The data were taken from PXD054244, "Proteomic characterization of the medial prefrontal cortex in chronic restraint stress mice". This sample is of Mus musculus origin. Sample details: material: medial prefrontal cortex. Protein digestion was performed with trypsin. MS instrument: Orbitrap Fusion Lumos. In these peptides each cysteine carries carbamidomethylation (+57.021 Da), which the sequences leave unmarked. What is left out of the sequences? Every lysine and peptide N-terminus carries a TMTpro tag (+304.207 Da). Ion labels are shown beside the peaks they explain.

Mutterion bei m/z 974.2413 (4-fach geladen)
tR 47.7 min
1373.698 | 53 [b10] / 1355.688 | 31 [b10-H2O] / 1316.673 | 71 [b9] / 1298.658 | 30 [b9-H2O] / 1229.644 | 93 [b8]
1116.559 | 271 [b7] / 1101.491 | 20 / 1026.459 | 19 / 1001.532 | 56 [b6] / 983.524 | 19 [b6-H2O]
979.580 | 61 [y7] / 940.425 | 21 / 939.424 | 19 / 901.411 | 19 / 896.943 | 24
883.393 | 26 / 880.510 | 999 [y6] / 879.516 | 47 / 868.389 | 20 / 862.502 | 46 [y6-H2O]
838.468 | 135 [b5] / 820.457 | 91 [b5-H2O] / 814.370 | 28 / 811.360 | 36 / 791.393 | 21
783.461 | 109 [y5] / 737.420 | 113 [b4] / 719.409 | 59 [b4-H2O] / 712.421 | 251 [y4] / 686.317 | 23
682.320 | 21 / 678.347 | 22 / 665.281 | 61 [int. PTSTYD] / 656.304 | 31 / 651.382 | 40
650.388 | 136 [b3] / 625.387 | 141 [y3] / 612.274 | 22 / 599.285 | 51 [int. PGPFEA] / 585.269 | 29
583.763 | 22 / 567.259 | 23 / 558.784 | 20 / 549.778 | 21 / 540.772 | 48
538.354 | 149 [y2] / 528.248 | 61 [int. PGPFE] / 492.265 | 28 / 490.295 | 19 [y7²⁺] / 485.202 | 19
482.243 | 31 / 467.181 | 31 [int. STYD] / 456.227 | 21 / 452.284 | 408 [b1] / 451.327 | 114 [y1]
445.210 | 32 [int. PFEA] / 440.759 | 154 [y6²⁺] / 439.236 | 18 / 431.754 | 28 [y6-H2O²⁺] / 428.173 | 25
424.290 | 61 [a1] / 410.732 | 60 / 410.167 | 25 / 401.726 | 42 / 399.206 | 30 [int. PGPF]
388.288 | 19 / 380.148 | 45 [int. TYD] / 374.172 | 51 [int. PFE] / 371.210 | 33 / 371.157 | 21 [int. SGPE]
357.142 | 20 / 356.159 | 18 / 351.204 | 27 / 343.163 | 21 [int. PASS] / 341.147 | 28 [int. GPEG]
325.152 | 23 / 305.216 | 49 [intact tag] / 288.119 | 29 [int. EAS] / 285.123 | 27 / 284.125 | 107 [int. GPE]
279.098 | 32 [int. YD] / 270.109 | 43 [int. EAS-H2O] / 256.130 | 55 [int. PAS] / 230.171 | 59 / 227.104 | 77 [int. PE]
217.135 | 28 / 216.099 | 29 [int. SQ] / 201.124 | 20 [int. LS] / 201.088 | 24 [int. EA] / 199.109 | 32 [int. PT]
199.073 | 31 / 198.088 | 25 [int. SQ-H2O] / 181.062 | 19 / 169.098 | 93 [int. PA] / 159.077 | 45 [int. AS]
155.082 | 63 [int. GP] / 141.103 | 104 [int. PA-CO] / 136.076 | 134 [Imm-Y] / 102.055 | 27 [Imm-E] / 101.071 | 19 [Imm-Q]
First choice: FPTSTYDLSGPEGPGPFEASQSAESAVPASSSK (0.99)
Mods: only the fixed ones | Monoisotopic mass: 3892.9140 Da | Error: +5.7 ppm | Protein match: Microtubule-associated protein 1A (Map1a, Q9QYR6) | Residues: 767-799 | Taxon: Mus musculus